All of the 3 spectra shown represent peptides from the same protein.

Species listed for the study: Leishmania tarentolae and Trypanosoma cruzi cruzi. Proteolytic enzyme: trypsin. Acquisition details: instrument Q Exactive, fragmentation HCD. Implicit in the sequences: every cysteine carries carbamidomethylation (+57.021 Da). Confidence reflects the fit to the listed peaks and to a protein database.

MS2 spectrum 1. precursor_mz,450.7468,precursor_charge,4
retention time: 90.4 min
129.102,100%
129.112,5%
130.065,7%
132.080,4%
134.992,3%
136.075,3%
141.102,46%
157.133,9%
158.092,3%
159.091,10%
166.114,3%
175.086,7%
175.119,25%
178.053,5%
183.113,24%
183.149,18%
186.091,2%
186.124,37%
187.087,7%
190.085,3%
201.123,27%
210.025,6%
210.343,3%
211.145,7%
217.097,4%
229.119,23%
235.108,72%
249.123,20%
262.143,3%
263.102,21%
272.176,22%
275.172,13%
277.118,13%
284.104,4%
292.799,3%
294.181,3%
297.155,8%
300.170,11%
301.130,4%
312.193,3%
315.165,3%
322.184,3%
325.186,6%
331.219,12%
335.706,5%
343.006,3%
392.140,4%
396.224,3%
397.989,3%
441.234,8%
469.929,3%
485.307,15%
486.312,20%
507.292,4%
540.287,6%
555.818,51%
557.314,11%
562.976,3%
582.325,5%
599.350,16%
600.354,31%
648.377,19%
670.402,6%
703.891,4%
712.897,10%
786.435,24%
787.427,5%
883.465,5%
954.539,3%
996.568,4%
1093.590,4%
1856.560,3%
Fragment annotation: y1 175.119, y2 331.219, y2 2+ 166.114, y4 557.314, y5 670.402, y5 2+ 335.706, y8 2+ 507.292, y9 2+ 555.818, y11 2+ 648.377, y12 2+ 712.897, y13 2+ 786.435, b2 229.119, y1-NH3 158.092, y4-NH3 540.287, y9-NH3 1093.590, y12-H2O 2+ 703.891, b8-NH3 883.465, a2 201.123, int(PLT-H2O) 294.181, int(EGK-H2O) 297.155, int(PLT) 312.193, int(EGK) 315.165, int(PLTE) 441.234, Imm-R 129.112
Leading candidate: LDFEGKPLTELPERR
Reliability: very high, 99%
Other candidates: nothing close

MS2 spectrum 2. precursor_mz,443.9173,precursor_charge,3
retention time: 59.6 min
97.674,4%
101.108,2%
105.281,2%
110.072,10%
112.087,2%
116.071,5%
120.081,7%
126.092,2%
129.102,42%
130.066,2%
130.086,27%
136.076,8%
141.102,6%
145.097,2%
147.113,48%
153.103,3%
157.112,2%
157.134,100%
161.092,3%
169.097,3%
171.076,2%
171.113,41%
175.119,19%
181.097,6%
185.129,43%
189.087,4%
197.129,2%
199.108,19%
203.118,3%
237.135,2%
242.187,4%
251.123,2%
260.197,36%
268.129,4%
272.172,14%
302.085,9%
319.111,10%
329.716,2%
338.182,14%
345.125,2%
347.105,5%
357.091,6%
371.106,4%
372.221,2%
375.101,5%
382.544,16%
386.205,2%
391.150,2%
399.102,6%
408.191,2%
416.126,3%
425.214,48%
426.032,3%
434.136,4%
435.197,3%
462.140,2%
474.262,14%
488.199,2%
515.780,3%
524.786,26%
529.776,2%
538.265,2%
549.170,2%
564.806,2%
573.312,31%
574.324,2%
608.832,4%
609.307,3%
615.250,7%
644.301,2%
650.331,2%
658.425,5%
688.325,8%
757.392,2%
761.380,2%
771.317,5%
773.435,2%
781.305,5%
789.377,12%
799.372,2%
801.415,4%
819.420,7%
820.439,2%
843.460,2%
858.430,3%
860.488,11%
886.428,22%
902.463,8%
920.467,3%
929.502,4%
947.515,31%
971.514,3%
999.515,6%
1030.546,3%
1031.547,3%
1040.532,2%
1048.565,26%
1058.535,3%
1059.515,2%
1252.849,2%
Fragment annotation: y1 147.113, y2 260.197, y5 658.425, y5 2+ 329.716, y7 860.488, y8 947.515, y8 2+ 474.262, y9 1048.565, y9 2+ 524.786, y10 2+ 573.312, y10 3+ 382.544, y11 2+ 608.832, b2 185.129, y1-H2O 129.102, y1-NH3 130.086, y2-H2O 242.187, y7-NH3 843.460, y8-H2O 929.502, y9-H2O 1030.546, y9-NH3 1031.547, y9-H2O 2+ 515.780, a2 157.134, int(AP-CO) 141.102, int(TS-CO) 161.092, int(AP) 169.097, int(TS-H2O) 171.076, int(PT-CO) 171.113, int(PT-H2O) 181.097, int(TS) 189.087, int(PT) 199.108, int(PTSSD) 488.199, int(PTSSDR) 644.301, Imm-K 101.108, Imm-R-NH3 112.087
Leading candidate: LAPTSSDRLELK
Reliability: very high, 99%
Other candidates: nothing close

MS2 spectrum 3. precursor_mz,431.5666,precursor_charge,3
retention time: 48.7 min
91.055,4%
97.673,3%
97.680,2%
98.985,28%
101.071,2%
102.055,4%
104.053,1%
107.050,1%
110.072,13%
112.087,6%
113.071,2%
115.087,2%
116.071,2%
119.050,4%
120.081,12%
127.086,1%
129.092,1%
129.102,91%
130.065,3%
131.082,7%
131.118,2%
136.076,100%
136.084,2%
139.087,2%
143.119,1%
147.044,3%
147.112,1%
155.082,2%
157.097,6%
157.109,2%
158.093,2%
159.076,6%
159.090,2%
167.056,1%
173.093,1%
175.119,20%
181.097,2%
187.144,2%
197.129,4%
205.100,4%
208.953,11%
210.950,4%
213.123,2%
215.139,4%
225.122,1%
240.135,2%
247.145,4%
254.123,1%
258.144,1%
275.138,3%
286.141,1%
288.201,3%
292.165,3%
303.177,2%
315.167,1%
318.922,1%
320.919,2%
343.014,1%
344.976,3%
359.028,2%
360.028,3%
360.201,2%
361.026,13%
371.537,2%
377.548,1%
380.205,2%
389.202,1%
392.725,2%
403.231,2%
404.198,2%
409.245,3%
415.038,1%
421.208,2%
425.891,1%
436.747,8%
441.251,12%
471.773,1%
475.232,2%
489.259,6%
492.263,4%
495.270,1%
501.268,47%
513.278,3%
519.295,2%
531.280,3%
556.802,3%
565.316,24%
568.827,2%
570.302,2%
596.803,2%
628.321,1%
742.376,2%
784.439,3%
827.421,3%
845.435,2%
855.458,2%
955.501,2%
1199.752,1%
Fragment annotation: y1 175.119, y2 303.177, y3 489.259, y5 2+ 380.205, y6 2+ 436.747, y7 2+ 501.268, y8 2+ 565.316, b2 292.165, b3 421.208, y1-H2O 157.109, y1-NH3 158.093, y5-NH3 742.376, y6-NH3 855.458, y7-H2O 2+ 492.263, y8-NH3 2+ 556.802, b2-NH3 275.138, p-NH3 3+ 425.891, int(KE-H2O) 240.135, int(KE) 258.144, int(ELNR) 513.278, Imm-Q 101.071, Imm-E 102.055, Imm-R-NH3 112.087, Imm-Y 136.076, Imm-W 159.090
Leading candidate: YKELNRWQR
Reliability: very high, 99%
Other candidates: nothing close

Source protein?
Uncharacterized protein (LtaPh_3662100, A0A640KXH3, Leishmania tarentolae).

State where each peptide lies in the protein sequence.
YKELNRWQR (27-35), LDFEGKPLTELPERR (147-161), LAPTSSDRLELK (188-199).

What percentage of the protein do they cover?
Of 331 residues, they cover 36 (11%).